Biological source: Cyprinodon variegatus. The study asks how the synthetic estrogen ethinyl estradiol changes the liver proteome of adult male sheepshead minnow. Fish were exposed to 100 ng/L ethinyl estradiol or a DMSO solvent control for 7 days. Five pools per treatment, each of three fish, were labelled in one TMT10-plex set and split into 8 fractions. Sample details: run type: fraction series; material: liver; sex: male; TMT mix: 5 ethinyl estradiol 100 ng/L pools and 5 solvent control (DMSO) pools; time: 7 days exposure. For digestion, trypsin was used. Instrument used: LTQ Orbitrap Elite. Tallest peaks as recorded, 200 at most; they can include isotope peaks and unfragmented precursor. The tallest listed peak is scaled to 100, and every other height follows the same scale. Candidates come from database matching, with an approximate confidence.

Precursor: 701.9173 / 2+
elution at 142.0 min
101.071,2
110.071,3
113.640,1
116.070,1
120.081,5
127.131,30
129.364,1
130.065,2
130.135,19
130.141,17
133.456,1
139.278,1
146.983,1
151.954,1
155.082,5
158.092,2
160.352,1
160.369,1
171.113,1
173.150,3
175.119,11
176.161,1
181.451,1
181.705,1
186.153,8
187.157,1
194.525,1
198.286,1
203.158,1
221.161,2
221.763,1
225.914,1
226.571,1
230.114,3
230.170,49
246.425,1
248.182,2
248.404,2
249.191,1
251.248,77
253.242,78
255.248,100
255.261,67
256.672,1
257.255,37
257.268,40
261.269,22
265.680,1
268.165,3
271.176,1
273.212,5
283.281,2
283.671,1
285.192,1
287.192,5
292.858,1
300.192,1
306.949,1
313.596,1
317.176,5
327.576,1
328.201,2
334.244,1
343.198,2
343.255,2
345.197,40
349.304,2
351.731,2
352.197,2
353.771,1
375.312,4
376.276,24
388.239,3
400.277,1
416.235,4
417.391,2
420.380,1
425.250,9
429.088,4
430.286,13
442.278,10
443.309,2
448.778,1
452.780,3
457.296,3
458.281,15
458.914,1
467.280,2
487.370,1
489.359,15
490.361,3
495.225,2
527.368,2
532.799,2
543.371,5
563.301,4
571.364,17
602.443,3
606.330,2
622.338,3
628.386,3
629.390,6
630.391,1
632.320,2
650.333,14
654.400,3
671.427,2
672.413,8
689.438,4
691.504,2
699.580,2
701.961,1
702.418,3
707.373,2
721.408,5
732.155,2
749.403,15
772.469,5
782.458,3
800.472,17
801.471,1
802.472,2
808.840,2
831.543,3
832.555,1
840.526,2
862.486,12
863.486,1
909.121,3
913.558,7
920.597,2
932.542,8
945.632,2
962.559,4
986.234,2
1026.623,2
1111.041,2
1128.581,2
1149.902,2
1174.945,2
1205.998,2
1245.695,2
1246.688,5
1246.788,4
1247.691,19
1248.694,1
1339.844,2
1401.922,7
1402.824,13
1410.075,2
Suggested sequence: [TMT6plex]-GEFSVLVPGLR (90%)
Mods: a TMT 6/10/11-plex tag on the N-terminus | Elemental formula: C62[13C]4H108N15[15N]O17 | Precursor error: +1.3 ppm | Bond coverage: 8 of 10 | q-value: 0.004 | Neutral mass: 1401.820 Da
Peak annotations:
- whole tag, 230.17
- reporter, 127.13
- reporter, 130.14
- reporter, 130.14
- b5, 749.40
- b4, 650.33
- parent, 1402.82
- b6, 862.49
- y1, 175.12
- y4, 442.28
- y4-NH3, 425.25
- a5, 721.41
- imm(F), 120.08
- b1, 287.19
- b2, 416.24
- b3, 563.30
- a2, 388.24
- a4, 622.34
- b4-H2O, 632.32
- y1-NH3, 158.09
- y8, 840.53
- y3-NH3, 328.20
- y5++, 271.18
- b6 isotope, 863.49
Another precursor seems to contribute: [TMT6plex]-DILTQIIK[TMT6plex] (2+), giving y1 376.28, b2 458.28, y2 489.36, b3 571.36, y3 602.44, b4 672.41, b5 800.47, b6 913.56